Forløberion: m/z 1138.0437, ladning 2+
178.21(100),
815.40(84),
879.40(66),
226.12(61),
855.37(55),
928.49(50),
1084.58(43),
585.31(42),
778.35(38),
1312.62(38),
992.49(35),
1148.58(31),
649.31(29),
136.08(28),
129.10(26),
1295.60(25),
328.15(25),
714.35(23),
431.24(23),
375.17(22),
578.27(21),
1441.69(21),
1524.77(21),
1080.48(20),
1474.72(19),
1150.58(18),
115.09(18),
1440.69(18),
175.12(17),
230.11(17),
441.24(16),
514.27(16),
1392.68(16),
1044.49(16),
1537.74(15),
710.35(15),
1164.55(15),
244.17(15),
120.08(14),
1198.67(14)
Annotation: no ion series assigned
Top hit: unidentified
Neutral mass: 2274.073 Da

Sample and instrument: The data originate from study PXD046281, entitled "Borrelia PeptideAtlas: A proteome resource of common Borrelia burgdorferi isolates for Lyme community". Sample origin: Borreliella burgdorferi.